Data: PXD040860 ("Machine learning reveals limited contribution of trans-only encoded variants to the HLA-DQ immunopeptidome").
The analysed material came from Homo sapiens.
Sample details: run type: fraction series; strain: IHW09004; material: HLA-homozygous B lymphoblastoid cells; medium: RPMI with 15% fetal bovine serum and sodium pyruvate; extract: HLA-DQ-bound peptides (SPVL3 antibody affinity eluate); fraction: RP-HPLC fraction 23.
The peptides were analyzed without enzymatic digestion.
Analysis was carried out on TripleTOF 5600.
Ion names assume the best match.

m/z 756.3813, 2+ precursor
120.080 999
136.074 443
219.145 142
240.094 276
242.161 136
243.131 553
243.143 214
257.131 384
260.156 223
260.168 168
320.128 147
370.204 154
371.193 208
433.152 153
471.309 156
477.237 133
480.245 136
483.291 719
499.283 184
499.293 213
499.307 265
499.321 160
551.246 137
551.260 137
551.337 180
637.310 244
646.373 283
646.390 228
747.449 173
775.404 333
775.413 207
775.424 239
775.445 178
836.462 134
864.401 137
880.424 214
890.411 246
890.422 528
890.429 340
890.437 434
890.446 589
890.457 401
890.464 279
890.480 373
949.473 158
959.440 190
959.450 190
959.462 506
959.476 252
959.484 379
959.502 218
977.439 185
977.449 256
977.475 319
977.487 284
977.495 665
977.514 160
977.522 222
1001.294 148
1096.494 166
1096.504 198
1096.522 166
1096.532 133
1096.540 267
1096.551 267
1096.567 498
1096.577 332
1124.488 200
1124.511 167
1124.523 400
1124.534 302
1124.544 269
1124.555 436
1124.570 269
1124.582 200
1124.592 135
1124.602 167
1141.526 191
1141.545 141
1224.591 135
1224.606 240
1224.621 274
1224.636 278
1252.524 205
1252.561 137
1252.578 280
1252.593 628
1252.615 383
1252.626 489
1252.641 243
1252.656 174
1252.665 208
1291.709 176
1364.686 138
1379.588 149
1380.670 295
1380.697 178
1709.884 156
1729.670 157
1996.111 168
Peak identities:
260.156: y_2
499.293: b_4
646.373: b_5
775.413: b_6
890.437: b_7
977.475: b_8
1124.534: b_9
1252.593: b_10
1380.670: b_11
243.131: y_2-NH3
370.204: y_3-H2O
371.193: y_3-NH3
959.462: b_8-H2O
480.245: b_8-H2O^2
471.309: a_4
949.473: a_8
1096.540: a_9
1224.606: a_10
120.080: imm F
Proposed sequence: RQTLFEDSFQQI
Match confidence: confident, 99%
Next best: none
Monoisotopic mass: 1510.7416 Da; Precursor mass error: +4.3 ppm; Explained intensity: 24%; Cleavages seen: 8 of 11; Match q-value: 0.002; Measured neutral mass: 1510.748 Da; Stretches of unproven order: R1-L4